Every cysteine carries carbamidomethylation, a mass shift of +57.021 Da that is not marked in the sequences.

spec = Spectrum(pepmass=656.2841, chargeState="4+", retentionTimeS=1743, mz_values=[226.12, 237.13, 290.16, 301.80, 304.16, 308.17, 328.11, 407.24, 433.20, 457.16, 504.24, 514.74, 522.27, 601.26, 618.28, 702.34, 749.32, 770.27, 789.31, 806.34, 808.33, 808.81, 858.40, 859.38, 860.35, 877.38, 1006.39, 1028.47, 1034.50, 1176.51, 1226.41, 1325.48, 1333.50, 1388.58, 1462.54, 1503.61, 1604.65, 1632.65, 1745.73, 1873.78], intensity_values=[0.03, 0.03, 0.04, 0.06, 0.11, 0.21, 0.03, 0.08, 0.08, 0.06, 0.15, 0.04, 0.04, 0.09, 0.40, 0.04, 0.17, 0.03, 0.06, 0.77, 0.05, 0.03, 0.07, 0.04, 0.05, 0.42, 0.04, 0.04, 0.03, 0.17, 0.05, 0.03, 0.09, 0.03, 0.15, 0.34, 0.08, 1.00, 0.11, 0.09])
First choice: AVHVN[+0.9840]SNGSGHDPDDELAGMNAEER (confidence 0.70) / AVHVNSN[+0.9840]GSGHDPDDELAGMNAEER (confidence 0.25)
The site of the modification is ambiguous.
Protein: Glc8 protein (SMACR_07952, A0A8S8ZSQ0)
Protein positions: 233-257
Species: Sordaria macrospora
Measured neutral mass: 2621.107 Da
Peak assignments, taking the likeliest candidate:
237.13 → internal VH
290.16 → b3-H2O+
304.16 → y2+
308.17 → b3+
328.11 → internal DPD
407.24 → b4+
433.20 → y3+
457.16 → internal PDDE
504.24 → y4+
522.27 → b5+
601.26 → y5-NH3+
618.28 → y5+
749.32 → y6+
789.31 → y7-NH3+
806.34 → y7+
859.38 → y8-H2O+
860.35 → y8-NH3+
877.38 → y8+
1176.51 → b12+
1388.58 → b14+
1503.61 → b15+
1604.65 → a16+
1632.65 → b16+
1745.73 → b17+
1873.78 → b19+

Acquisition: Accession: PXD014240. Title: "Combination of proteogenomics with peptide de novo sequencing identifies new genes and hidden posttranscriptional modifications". The sample was taken from Sordaria macrospora. enzyme=trypsin.